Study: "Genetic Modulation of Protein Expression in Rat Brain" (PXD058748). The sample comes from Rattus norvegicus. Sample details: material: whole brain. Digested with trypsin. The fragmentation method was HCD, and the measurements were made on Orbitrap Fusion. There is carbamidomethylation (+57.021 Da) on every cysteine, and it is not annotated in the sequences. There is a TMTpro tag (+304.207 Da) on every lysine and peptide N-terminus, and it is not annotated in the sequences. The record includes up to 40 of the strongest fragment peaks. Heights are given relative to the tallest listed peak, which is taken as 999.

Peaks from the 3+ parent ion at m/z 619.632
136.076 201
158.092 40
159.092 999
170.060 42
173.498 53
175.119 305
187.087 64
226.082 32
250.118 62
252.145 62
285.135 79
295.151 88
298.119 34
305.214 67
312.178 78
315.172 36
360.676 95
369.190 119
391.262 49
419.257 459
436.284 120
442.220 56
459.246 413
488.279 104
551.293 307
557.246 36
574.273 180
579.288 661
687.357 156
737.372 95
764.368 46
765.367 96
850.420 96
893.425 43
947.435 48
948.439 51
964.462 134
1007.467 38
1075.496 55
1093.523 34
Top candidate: NCWQNYLDFHR (secure)
Mods: only the fixed ones
Elemental formula: C77[13C]7H118N22[15N]2O22S
Theoretical neutral mass: 1855.8749 Da
Matched intensity: 84%
Cleavages seen: 10 of 10
Source protein: Cytochrome c oxidase subunit 6B1 (Cox6b1, A6JA04)
Stretches of unproven order: none
Fragment assignments: immonium Y 136.076, y1-NH3 158.092, immonium W 159.092, y1 175.119, int FH 285.135, y2-NH3 295.151, cleaved tag 305.214, y2 312.178, a1 391.262, b1 419.257, y3-NH3 442.220, y3 459.246, a2 551.293, y4-NH3 557.246, y4 574.273, b2 579.288, y5 687.357, a3 737.372, b3 765.367, y6 850.420, b4 893.425, y7-NH3 947.435, y7-NH3 M+1 948.439, y7 964.462, b5 1007.467, y8-NH3 1075.496